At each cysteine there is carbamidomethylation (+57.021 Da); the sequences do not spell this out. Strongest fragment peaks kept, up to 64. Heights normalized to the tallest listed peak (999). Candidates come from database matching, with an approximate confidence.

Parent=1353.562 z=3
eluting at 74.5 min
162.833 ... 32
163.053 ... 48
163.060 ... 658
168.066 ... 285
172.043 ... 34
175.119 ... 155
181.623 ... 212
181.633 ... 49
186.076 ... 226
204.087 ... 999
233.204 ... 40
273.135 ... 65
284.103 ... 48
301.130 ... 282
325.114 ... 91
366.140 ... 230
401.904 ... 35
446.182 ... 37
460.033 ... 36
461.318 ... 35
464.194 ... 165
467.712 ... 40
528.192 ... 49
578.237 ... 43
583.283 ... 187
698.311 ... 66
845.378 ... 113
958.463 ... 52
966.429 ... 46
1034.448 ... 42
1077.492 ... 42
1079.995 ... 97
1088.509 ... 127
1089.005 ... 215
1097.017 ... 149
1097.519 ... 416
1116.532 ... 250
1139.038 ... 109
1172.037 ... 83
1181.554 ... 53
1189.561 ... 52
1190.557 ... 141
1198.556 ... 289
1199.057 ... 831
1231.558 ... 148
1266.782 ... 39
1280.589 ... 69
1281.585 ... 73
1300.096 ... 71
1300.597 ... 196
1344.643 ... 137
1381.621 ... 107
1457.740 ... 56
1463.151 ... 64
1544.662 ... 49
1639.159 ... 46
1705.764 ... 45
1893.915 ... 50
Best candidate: YHYN[Glycan:HexNAc2Hex9]GTLLDGTLFDSSYAR at M+1
Posterior probability: 90%
Runners-up: n/a
PTMs: an N-glycan of composition HexNAc2Hex9 on N4
Elemental formula: C169H257N27O87
Calculated monoisotopic mass: 4056.6516 Da
Explained intensity: 65%
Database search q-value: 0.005
Species: Cricetulus griseus
Precursor neutral mass: 4057.664 Da (M+1 peak)
Annotation:
168.066 HexNAc-2H2O
175.119 y1
186.076 HexNAc-H2O
204.087 HexNAc
273.135 a2
301.130 b2
366.140 HexHexNAc
446.182 b3-H2O
464.194 b3
528.192 Hex2HexNAc
578.237 b4
583.283 y5
698.311 y6
845.378 y7
958.463 y8
1077.492 b9
1097.017 Y0^2
1097.519 Y0^2 13C
1116.532 y10
1198.556 Y1^2
1199.057 Y1^2 13C
1231.558 y11
1300.096 Y2^2
1300.597 Y2^2 13C
1344.643 y12

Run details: The material is from Cricetulus griseus. A non-antibody-producing CHO-K1GS cell line was grown in shake flasks to compare the proteome of exponential and stationary growth phases. Cells were harvested at 96 h (exponential, n = 4 flasks) and at 168 h (stationary, n = 4 flasks) after seeding. Experimental condition: strain: CHO-K1GS (non-antibody producing); material: cell pellet; medium: CD FortiCHO with 4 mM L-glutamine; treatment: cycloheximide before harvest; dose: 100 µg/ml for 5 min; time: 96 h (exponential phase). The protease here was trypsin. Instrument: Orbitrap Eclipse (fragmentation by HCD).